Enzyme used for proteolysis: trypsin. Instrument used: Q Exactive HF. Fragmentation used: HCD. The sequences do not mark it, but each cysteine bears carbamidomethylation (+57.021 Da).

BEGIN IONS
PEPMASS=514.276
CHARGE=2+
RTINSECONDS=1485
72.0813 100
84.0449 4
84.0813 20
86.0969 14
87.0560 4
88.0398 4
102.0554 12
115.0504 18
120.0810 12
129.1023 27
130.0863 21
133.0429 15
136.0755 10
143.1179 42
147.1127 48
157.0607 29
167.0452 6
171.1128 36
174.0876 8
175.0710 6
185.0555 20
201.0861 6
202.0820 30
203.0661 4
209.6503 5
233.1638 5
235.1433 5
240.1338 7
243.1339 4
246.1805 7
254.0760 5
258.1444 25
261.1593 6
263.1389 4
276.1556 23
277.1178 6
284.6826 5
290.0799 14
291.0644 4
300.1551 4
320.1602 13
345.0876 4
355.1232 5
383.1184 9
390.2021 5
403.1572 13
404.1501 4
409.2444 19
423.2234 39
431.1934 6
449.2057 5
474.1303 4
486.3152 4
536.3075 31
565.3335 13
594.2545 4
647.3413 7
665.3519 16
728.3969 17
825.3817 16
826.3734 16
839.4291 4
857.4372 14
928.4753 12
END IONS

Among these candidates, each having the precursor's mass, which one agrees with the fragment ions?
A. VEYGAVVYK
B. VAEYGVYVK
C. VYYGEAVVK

B (VAEYGVYVK). b and y ions matched: 4 for A, 9 for B and 4 for C.

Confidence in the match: confident, 99%
Interpreted peaks: y1 147.1127, y2 246.1805, y3 409.2444, y5 565.3335, y6 728.3969, y7 857.4372, y8 928.4753, b2 171.1128, b3 300.1551, y1-H2O 129.1023, y1-NH3 130.0863, y7-H2O 839.4291, a2 143.1179, internal YGV 320.1602, internal EYGV 449.2057, immonium V 72.0813, immonium E-H2O 84.0449, immonium K-NH3 84.0813, immonium E 102.0554, immonium Y 136.0755